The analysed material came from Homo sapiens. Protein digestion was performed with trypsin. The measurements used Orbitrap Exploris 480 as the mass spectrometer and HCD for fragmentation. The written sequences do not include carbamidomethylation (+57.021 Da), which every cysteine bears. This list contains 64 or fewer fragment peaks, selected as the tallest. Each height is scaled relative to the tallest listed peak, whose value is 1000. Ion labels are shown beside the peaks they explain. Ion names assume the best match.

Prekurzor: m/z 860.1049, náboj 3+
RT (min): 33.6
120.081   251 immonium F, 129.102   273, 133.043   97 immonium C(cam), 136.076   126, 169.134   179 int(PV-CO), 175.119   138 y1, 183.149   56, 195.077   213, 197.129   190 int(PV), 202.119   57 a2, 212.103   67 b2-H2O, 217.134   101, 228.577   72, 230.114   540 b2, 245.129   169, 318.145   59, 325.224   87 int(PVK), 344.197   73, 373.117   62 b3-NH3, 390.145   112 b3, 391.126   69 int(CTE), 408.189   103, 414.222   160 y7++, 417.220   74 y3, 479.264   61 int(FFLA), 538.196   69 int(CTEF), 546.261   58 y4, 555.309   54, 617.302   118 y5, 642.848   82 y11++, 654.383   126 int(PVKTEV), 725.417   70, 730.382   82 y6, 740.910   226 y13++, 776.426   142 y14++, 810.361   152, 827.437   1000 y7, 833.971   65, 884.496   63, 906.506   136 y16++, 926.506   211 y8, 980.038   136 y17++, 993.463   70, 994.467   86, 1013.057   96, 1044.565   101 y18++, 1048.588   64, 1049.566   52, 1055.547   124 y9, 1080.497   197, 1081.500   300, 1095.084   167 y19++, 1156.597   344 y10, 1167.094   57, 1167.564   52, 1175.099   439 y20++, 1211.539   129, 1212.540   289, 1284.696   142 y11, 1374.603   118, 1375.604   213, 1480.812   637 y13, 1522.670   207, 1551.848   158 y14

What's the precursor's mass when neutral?
The expression (m/z − 1.00728) × 3 evaluates to 2577.293 Da.

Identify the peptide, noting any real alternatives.
1. TQCTEFFLAPVKTEVPLAENQR (0.99)

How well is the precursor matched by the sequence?
Calculated m/z 860.1039 implies an error of +1.2 ppm.

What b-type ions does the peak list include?
b2 and b3.

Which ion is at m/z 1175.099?
Peak at m/z 1175.099, assigned y20++: the last 20 residues (CTEFFLAPVKTEVPLAENQR), charge 2+.